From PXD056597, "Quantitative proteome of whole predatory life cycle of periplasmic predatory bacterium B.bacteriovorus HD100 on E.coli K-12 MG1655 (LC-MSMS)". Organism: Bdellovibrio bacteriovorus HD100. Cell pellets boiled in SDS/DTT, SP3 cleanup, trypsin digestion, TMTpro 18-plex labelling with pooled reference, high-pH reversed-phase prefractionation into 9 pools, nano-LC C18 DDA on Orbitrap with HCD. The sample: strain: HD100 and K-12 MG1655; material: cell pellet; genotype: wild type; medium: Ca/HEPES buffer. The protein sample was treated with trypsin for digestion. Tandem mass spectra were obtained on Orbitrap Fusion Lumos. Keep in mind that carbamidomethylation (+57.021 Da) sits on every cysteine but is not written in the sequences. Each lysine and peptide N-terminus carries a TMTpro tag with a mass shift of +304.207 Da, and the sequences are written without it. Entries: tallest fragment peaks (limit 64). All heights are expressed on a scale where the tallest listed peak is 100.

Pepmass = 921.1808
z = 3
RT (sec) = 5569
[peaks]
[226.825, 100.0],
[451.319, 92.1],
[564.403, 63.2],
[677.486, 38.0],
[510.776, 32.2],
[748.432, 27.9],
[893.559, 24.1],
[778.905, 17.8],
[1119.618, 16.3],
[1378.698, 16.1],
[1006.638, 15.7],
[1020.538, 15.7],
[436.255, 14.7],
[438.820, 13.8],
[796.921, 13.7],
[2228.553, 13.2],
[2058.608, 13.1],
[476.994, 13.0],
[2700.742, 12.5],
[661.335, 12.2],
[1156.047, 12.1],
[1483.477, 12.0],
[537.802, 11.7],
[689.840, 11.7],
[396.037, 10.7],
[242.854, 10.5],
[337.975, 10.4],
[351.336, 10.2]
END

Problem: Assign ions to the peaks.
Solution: y1 +K (451.32); y2 +I (564.40); y3 +L (677.49); y5 +SE (893.56); y6 +L (1006.64); b1 +M (436.26); b4 +LAQ (748.43); b7 +TNG (1020.54); b8 +V (1119.62); b11 +DSG (1378.70)

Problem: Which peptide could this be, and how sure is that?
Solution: MLAQTNGVDSGITYLSELIK (firm)

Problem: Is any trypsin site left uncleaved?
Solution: No site was missed.

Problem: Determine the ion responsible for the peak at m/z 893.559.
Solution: m/z 893.559 represents y5, namely the last 5 residues (SELIK), charge 1+.